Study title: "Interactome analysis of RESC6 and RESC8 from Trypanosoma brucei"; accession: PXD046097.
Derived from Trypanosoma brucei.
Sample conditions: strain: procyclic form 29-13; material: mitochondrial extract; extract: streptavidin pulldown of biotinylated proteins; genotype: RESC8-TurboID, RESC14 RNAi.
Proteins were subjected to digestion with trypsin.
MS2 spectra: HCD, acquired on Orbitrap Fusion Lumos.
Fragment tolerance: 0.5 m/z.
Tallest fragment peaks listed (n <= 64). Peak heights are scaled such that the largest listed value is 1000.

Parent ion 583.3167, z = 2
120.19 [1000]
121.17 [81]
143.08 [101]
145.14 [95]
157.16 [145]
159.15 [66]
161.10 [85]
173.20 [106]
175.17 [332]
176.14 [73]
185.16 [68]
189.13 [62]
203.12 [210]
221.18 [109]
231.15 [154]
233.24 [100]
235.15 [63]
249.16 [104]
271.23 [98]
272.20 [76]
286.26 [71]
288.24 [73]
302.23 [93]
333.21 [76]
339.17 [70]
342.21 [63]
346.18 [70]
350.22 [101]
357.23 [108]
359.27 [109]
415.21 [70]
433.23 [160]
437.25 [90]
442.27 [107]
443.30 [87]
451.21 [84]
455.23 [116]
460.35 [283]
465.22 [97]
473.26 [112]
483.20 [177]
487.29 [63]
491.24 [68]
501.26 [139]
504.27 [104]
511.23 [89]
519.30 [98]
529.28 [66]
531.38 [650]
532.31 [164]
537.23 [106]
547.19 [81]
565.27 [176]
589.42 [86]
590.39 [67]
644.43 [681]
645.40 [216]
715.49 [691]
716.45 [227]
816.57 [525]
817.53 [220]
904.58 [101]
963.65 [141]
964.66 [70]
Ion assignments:
175.17	y1
288.24	y2
359.27	y3
460.35	y4
531.38	y5
644.43	y6
715.49	y7
816.57	y8
963.65	y9
203.12	b2
350.22	b3
451.21	b4
157.16	y1-H2O
271.23	y2-NH3
342.21	y3-NH3
185.16	b2-H2O
333.21	b3-NH3
433.23	b4-H2O
504.27	b5-H2O
120.19	Imm-F
532.31	y5 isotope
645.40	y6 isotope
716.45	y7 isotope
817.53	y8 isotope
964.66	y9 isotope
Peptide matches:
  SDFTALATALR (99%)
Matched intensity: 64%; Bond coverage: 9 of 10; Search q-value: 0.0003; Organism: Trypanosoma brucei; Observed mass: 1164.619 Da; Order not shown by the fragments: S1-D2